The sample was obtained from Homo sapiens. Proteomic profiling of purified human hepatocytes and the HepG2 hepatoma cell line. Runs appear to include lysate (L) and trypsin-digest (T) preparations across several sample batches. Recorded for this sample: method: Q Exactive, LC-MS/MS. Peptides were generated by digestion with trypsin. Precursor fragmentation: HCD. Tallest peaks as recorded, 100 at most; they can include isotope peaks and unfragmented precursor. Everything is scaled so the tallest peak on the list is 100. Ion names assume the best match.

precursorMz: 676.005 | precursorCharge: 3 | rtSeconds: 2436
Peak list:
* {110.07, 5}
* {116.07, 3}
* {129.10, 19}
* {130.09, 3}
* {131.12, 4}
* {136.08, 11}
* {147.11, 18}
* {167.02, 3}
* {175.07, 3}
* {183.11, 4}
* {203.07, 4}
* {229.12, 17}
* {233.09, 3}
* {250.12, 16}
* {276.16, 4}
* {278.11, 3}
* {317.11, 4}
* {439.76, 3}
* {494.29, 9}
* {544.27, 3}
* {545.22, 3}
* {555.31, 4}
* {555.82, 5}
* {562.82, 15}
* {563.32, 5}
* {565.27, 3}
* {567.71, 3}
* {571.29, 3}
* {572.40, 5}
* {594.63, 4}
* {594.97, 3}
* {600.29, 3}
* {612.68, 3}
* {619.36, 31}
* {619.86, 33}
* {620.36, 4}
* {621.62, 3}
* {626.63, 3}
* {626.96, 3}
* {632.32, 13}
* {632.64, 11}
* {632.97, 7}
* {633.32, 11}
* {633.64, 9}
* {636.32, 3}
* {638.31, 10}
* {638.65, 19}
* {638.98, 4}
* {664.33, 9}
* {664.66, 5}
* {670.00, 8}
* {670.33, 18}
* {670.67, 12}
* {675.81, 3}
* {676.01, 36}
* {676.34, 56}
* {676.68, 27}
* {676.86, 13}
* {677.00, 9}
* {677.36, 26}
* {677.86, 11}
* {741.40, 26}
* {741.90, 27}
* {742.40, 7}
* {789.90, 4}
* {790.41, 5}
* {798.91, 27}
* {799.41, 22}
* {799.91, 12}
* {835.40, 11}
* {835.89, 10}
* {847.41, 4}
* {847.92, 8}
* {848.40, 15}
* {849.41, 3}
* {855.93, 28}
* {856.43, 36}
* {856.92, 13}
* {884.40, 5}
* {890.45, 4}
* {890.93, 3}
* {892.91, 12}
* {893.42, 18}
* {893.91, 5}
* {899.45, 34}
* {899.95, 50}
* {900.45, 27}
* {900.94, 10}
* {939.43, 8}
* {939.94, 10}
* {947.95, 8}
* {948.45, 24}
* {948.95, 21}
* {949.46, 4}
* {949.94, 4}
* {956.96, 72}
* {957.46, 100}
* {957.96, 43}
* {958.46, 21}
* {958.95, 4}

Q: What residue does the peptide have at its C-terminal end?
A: Lysine, symbol K.

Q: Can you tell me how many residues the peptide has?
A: Peptide length = 17 residues.

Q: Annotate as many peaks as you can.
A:
* 110.07 = imm(H)
* 129.10 = y1-H2O
* 130.09 = y1-NH3
* 147.11 = y1
* 229.12 = b2
* 317.11 = internal N[Deamidated]SN
* 494.29 = y8(2+)
* 545.22 = b5
* 562.82 = y9(2+)
* 563.32 = y9(2+) M+1
* 572.40 = y4
* 619.36 = y10(2+)
* 619.86 = y10(2+) M+1
* 620.36 = y10(2+) M+2
* 638.31 = y16(3+)
* 638.65 = y16(3+) M+1
* 638.98 = y16(3+) M+2
* 670.00 = precursor-H2O(3+)
* 670.33 = precursor-NH3(3+)
* 670.67 = precursor-NH3(3+) M+1
* 676.01 = precursor(3+)
* 676.34 = precursor(3+) M+1
* 676.68 = precursor(3+) M+2
* 677.00 = precursor(3+) M+3
* 741.40 = y12(2+)
* 741.90 = y12(2+) M+1
* 742.40 = y12(2+) M+2
* 789.90 = y13-H2O(2+)
* 798.91 = y13(2+)
* 799.41 = y13(2+) M+1
* 799.91 = y13(2+) M+2
* 847.41 = y14-NH3(2+)
* 847.92 = y14-NH3(2+) M+1
* 855.93 = y14(2+)
* 856.43 = y14(2+) M+1
* 890.45 = y15-H2O(2+)
* 890.93 = y15-NH3(2+)
* 899.45 = y15(2+)
* 899.95 = y15(2+) M+1
* 900.45 = y15(2+) M+2
* 947.95 = y16-H2O(2+)
* 948.45 = y16-NH3(2+)
* 948.95 = y16-NH3(2+) M+1
* 956.96 = y16(2+)
* 957.46 = y16(2+) M+1
* 957.96 = y16(2+) M+2
* 958.46 = y16(2+) M+3

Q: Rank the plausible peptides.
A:
  LN[Deamidated]SNDEDIHTANERRLK 99%